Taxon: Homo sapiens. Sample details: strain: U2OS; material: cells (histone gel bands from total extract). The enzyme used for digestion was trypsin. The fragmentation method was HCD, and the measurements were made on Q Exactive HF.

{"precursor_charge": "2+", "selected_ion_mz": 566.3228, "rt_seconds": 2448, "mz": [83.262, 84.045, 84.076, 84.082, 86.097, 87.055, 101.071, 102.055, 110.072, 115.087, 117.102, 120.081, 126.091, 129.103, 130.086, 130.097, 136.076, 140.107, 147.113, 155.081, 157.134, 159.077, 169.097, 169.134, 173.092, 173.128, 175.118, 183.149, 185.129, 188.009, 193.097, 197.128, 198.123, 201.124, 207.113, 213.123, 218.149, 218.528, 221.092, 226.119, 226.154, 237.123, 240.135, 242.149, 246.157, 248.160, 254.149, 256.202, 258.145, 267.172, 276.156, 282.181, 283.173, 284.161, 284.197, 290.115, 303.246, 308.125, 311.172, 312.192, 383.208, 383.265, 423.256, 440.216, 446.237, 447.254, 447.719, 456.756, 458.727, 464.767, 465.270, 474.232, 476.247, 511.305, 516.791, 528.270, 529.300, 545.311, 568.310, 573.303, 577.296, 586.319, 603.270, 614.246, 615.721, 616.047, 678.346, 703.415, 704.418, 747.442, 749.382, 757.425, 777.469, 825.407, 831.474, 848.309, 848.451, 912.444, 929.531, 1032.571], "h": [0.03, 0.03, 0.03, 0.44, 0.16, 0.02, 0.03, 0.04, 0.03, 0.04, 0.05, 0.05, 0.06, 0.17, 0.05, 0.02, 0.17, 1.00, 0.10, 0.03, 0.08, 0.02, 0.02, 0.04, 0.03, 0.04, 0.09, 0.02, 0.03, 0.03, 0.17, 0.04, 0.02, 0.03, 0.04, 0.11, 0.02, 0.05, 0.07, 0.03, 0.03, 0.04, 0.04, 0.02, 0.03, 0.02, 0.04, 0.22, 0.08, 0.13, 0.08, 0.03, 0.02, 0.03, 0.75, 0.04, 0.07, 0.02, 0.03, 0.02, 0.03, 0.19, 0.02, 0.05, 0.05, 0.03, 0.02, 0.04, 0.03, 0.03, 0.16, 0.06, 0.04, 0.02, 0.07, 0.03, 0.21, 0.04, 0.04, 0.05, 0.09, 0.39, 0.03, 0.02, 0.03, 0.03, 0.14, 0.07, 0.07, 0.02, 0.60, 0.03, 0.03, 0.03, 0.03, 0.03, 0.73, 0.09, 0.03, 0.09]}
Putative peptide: VK[+56.0262]VYGPGVEK
Reliability: 90%
Modified residues: propionylation on K2; Chemical formula: C53H86N12O15; Calculated monoisotopic mass: 1130.6336 Da; Mass error: -2.2 ppm; Share of listed intensity explained: 55%; Bonds covered: 8 of 9; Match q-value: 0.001; Protein: Filamin-C (FLNC, Q14315); Residues whose order the peaks leave open: P6-G7
Fragment annotation:
147.113	y1
276.156	y2
529.300	y5
586.319	y6
749.382	y7
848.451	y8
1032.571	y9
516.791	y9++
284.197	b2
383.265	b3
757.425	b7
129.103	y1-H2O
130.086	y1-NH3
258.145	y2-H2O
568.310	y6-H2O
267.172	b2-NH3
256.202	a2
155.081	internal GP
193.097	internal YG-CO
221.092	internal YG
254.149	internal PGV
311.172	internal GPGV
84.045	Imm-E-H2O
84.082	Imm-K-NH3
102.055	Imm-E
136.076	Imm-Y